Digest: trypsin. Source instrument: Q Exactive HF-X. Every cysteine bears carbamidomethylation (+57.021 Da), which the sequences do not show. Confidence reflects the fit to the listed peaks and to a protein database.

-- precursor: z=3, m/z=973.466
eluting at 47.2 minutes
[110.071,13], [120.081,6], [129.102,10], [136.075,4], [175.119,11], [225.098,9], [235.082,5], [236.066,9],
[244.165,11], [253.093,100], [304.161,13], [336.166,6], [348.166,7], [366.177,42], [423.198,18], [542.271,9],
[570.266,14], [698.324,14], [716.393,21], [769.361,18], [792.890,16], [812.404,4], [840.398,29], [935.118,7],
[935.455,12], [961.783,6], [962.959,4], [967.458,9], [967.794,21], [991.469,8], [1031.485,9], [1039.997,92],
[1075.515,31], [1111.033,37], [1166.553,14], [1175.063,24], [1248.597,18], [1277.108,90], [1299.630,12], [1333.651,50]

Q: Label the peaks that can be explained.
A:
m/z 110.071: imm H
m/z 120.081: imm F
m/z 175.119: y1+
m/z 225.098: a2+
m/z 235.082: b2-H2O+
m/z 253.093: b2+
m/z 304.161: y2+
m/z 348.166: b3-H2O+
m/z 366.177: b3+
m/z 423.198: b4+
m/z 542.271: a5+
m/z 570.266: b5+
m/z 698.324: b6+
m/z 716.393: y6+
m/z 769.361: b7+
m/z 792.890: y14++
m/z 812.404: a8+
m/z 840.398: b8+
m/z 935.118: y26+++
m/z 935.455: y26+++ 13C
m/z 962.959: y17++
m/z 967.458: prec-H2O+++
m/z 967.794: prec-NH3+++
m/z 991.469: y18++
m/z 1031.485: y19-NH3++
m/z 1039.997: y19++
m/z 1075.515: y20++
m/z 1111.033: y21++
m/z 1166.553: y22-NH3++
m/z 1175.063: y22++
m/z 1248.597: y23++
m/z 1277.108: y24++
m/z 1299.630: y12+
m/z 1333.651: y25++

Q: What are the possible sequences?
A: DHLGFQAAPGPQDREPGGAWDLVAEER 99%